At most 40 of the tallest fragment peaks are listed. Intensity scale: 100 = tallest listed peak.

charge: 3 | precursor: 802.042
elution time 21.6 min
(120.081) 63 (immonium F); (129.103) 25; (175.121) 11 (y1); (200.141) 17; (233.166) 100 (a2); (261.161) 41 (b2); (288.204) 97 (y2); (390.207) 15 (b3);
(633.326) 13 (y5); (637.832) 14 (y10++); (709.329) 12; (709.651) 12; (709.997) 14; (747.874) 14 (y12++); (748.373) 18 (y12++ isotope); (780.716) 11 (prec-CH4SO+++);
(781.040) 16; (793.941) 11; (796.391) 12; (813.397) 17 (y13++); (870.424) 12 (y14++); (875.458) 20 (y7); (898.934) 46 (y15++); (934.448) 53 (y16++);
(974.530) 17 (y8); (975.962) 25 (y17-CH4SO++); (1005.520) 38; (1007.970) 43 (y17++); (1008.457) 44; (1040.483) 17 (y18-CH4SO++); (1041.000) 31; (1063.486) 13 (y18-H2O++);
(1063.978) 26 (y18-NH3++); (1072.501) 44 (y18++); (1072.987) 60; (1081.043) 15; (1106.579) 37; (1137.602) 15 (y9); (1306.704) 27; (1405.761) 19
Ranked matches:
#1 FLEM[Oxidation]AGNMGYHYVNKTEDIR	very strong, 99%
Modifications: oxidation on M4
Backbone bonds with an ion: 14 of 19
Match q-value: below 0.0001
Protein match: FAD-dependent pyridine nucleotide-disulfide oxidoreductase (DEACI_0789, A0A8S0WHM5)
Residues: 232-251
Taxon: Acididesulfobacillus acetoxydans
Residues the ladder does not order: F1-L2, G9-Y10, N14-K15, T16-D18

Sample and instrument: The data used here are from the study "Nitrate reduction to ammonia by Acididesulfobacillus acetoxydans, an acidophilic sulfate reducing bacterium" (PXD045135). This sample is of Acididesulfobacillus acetoxydans origin. Experimental condition: strain: DSM 29876; material: cells; medium: anoxic basal medium with glycerol and yeast extract; time: mid-exponential phase; treatment: nitrate as electron acceptor (20 mM nitrate). The peptides result from digestion with trypsin. Mass spectrometer: Orbitrap Exploris 480. Fragmentation method: HCD.